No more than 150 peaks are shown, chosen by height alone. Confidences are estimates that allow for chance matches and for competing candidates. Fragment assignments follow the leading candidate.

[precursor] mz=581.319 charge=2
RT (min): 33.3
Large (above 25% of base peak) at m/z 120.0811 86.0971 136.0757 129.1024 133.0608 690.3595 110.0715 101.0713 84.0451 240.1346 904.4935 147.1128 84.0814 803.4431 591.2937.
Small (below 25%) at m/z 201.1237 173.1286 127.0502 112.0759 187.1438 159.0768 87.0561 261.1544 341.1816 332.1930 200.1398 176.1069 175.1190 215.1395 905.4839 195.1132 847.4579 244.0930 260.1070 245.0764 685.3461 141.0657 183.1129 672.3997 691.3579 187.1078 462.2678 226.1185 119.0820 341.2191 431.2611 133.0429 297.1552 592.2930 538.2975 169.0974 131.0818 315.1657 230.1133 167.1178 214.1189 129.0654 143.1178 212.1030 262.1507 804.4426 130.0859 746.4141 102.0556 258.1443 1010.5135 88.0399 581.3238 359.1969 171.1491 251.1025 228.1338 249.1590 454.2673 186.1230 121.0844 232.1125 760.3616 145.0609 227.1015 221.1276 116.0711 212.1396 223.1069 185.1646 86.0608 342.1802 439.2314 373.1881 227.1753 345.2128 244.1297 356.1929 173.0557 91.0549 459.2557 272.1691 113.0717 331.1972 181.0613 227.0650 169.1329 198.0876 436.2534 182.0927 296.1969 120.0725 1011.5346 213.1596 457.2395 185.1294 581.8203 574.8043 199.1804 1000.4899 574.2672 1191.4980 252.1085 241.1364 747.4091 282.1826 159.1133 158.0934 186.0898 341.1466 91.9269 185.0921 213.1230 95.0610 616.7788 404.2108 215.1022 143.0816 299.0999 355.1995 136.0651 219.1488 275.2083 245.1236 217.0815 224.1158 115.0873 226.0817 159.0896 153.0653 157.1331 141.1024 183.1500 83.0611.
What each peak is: 147.1128 -> y1, 261.1544 -> y2, 332.1930 -> y3, 431.2611 -> y4, 591.2937 -> y5, 690.3595 -> y6, 803.4431 -> y7, 904.4935 -> y8, 159.0768 -> b2, 258.1443 -> b3, 359.1969 -> b4, 129.1024 -> y1-H2O, 130.0859 -> y1-NH3, 244.1297 -> y2-NH3, 315.1657 -> y3-NH3, 574.2672 -> y5-NH3, 141.0657 -> b2-H2O, 240.1346 -> b3-H2O, 341.1816 -> b4-H2O, 454.2673 -> b5-H2O, 131.0818 -> a2, 331.1972 -> a4, 373.1881 -> internal IVC(cam), 84.0814 -> immonium K-NH3, 86.0971 -> immonium L/I, 87.0561 -> immonium N, 133.0429 -> immonium C(cam), 241.1364 -> b3-H2O isotope, 592.2930 -> y5 isotope, 691.3579 -> y6 isotope, 804.4426 -> y7 isotope
Candidate: GTVTIVC(cam)VANK
Chance of being right: 0.99
Could also be: -
Matched intensity: 34%
Backbone bonds with an ion: 9 of 10
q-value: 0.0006
Observed mass: 1160.623 Da
Peptide ends: one end was not made by the enzyme

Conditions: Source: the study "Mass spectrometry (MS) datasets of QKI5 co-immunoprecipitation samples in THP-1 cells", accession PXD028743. organism=Homo sapiens. Experimental condition: strain: THP-1; material: nuclear lysate; treatment: IgG control immunoprecipitation. Digest: trypsin. Mass spectrometer: Q Exactive. Fragmentation method: HCD.